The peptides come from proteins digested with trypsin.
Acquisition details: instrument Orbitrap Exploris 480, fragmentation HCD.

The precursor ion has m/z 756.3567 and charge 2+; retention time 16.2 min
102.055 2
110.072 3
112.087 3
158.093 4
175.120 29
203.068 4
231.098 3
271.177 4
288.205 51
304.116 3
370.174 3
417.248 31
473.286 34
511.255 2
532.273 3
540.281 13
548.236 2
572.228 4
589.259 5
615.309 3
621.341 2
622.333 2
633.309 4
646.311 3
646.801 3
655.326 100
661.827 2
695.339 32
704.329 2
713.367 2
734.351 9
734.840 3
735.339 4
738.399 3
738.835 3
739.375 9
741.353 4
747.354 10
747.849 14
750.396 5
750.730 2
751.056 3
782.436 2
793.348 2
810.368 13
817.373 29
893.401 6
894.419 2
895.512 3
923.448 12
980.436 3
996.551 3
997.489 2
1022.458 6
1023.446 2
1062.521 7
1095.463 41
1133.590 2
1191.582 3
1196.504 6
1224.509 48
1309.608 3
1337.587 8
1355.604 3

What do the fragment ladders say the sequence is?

Since the precursor at m/z 756.3567 has charge 2+, its neutral mass is 1510.699 Da.

y series from the C-terminal end, starting value H2O + H+ (19.018):
y1 175.120: +156.102 = R
y2 288.205: +113.085 = L/I
y3 417.248: +129.043 = E
y4 532.273: +115.025 = D
y5 695.339: +163.066 = Y
y6 810.368: +115.029 = D
y7 923.448: +113.080 = L/I
Last y ion to whole peptide (MH+): 588.26 = an unassigned stretch

From the N-terminus, the b series, with one proton (1.007) as its origin:
b2 203.068: +202.061 = perhaps A + M, or C + V, or D + S (order unknown)
b3 304.116: +101.048 = T
b5 589.259: +285.143 = perhaps E + R, or V + W (order unknown)
b7 817.373: +228.114 = perhaps D + L/I, or E + V (order unknown)
b8 980.436: +163.063 = Y
b9 1095.463: +115.027 = D
b10 1224.509: +129.046 = E
b11 1337.587: +113.078 = L/I
Delta mass, final b ion to full peptide (MH+ minus water): 156.11 = R

Reading, N- to C-terminus: [202.061 Da]T[285.143 Da]LDYDELR (unresolved stretches are given as masses). L is written for L/I.

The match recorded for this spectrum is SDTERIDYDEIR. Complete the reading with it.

Gap 202.061 -> SD (202.059)
Gap 285.143 -> ER (285.144)
Peptide mass: 1510.690 Da (calculated).

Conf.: near certain, 99%
Peak identities:
y10++ 655.326
y2 288.205
b10 1224.509
b9 1095.463
y5 695.339
y3 417.248
y1 175.120
b7 817.373
precursor-NH3++ 747.849
y8++ 540.281
y6 810.368
y7 923.448
precursor-H2O++ 747.354
b11 1337.587
y8-NH3 1062.521
b5 589.259
y1-NH3 158.093
y2-NH3 271.177
b2 203.068
b5-NH3 572.228
y4 532.273
b3 304.116
internal-TE 231.098
b8 980.436
immonium R-NH3 112.087
y11-NH3++ 704.329
immonium E 102.055
b9++ 548.236
y6-NH3 793.348
Probable co-eluting peptide: RSTIYPQMVGHTIAVHDGRK [z=3] - b5 621.341, y7 782.436, y8 895.512, b10 1133.590